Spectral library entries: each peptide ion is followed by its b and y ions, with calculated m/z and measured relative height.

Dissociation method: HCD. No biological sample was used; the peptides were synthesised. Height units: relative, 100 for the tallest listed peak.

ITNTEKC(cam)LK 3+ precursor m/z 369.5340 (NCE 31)
m=147.113 i=53.1 = y1
m=215.139 i=5.2 = b2
m=260.197 i=17.2 = y2
m=389.710 i=33.9 = y6^2
m=420.228 i=64.9 = y3
m=446.731 i=46.0 = y7^2
m=497.255 i=75.3 = y8^2
m=548.323 i=48.1 = y4
m=677.365 i=49.2 = y5
m=778.413 i=100.0 = y6
m=847.398 i=4.2 = b7
m=892.456 i=15.6 = y7

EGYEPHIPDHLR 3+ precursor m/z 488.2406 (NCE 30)
m=175.119 i=7.7 = y1
m=187.071 i=0.7 = b2
m=213.135 i=5.8 = y3^2
m=288.203 i=4.2 = y2
m=319.174 i=13.3 = y5^2
m=350.135 i=1.2 = b3
m=375.716 i=3.7 = y6^2
m=425.262 i=22.8 = y3
m=444.246 i=14.6 = y7^2
m=492.772 i=52.5 = y8^2
m=540.289 i=5.9 = y4
m=557.294 i=2.8 = y9^2
m=637.342 i=100.0 = y5
m=638.825 i=3.8 = y10^2
m=667.336 i=3.0 = y11^2
m=750.426 i=22.7 = y6
m=887.485 i=3.6 = y7
m=984.537 i=2.7 = y8

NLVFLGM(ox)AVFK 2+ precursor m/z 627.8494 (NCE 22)
m=147.113 i=4.9 = y1
m=228.134 i=42.2 = b2
m=294.181 i=20.5 = y2
m=327.203 i=52.2 = b3
m=393.250 i=3.3 = y3
m=464.287 i=2.2 = y4
m=464.752 i=1.1 = y8^2
m=474.271 i=11.8 = b4
m=514.286 i=15.4 = y9^2
m=570.828 i=3.3 = y10^2
m=587.355 i=9.3 = b5
m=611.322 i=2.9 = y5
m=668.344 i=36.4 = y6
m=781.428 i=23.9 = y7
m=791.412 i=0.9 = b7
m=862.449 i=3.8 = b8
m=928.496 i=100.0 = y8
m=961.518 i=11.3 = b9
m=1027.564 i=56.7 = y9
m=1108.586 i=3.2 = b10

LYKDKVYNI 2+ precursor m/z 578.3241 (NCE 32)
m=132.102 i=13.0 = y1
m=246.145 i=31.2 = y2
m=277.155 i=20.5 = b2
m=374.224 i=1.4 = b6^2
m=405.250 i=3.5 = b3
m=409.208 i=8.5 = y3
m=440.250 i=31.9 = y7^2
m=455.755 i=5.9 = b7^2
m=508.277 i=1.7 = y4
m=512.777 i=9.0 = b8^2
m=520.277 i=13.0 = b4
m=521.782 i=47.3 = y8^2
m=636.372 i=10.4 = y5
m=648.372 i=9.0 = b5
m=747.440 i=20.5 = b6
m=751.398 i=40.6 = y6
m=879.493 i=100.0 = y7
m=910.503 i=22.8 = b7
m=1024.546 i=10.4 = b8
m=1042.557 i=23.4 = y8

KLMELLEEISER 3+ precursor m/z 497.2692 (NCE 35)
m=175.119 i=30.4 = y1
m=196.100 i=1.4 = y3^2
m=242.186 i=3.8 = b2
m=252.642 i=5.3 = y4^2
m=304.162 i=11.4 = y2
m=373.227 i=5.3 = b3
m=391.194 i=100.0 = y3
m=502.269 i=19.7 = b4
m=504.278 i=66.3 = y4
m=615.353 i=59.2 = b5
m=633.320 i=61.9 = y5
m=728.438 i=24.4 = b6
m=762.363 i=54.4 = y6
m=857.480 i=12.2 = b7
m=875.447 i=4.2 = y7
m=986.523 i=9.0 = b8
m=988.531 i=1.2 = y8

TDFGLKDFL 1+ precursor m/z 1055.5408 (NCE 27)
m=421.172 i=31.5 = b4
m=522.292 i=66.7 = y4
m=534.256 i=54.8 = b5
m=635.376 i=11.9 = y5
m=662.351 i=17.0 = b6
m=692.398 i=20.5 = y6
m=777.378 i=100.0 = b7
m=839.466 i=78.7 = y7
m=924.446 i=99.6 = b8

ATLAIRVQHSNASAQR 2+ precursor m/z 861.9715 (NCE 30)
m=173.092 i=5.6 = b2
m=175.119 i=100.0 = y1
m=286.176 i=8.2 = b3
m=303.178 i=5.6 = y2
m=357.213 i=40.3 = b4
m=374.215 i=10.8 = y3
m=435.712 i=5.4 = y8^2
m=461.247 i=12.7 = y4
m=470.297 i=9.9 = b5
m=532.284 i=12.5 = y5
m=596.333 i=17.4 = b11^2
m=626.398 i=28.8 = b6
m=627.327 i=11.9 = y11^2
m=631.852 i=15.4 = b12^2
m=646.327 i=10.7 = y6
m=675.368 i=26.3 = b13^2
m=710.886 i=26.9 = b14^2
m=719.387 i=26.0 = y13^2
m=725.467 i=11.4 = b7
m=733.359 i=29.2 = y7
m=774.916 i=38.2 = b15^2
m=775.929 i=14.5 = y14^2
m=870.418 i=38.3 = y8
m=990.584 i=23.4 = b9
m=998.476 i=38.0 = y9
m=1077.616 i=9.2 = b10
m=1097.545 i=42.0 = y10
m=1191.659 i=12.6 = b11
m=1262.696 i=8.0 = b12
m=1349.728 i=18.2 = b13
m=1420.766 i=21.4 = b14
m=1548.824 i=34.5 = b15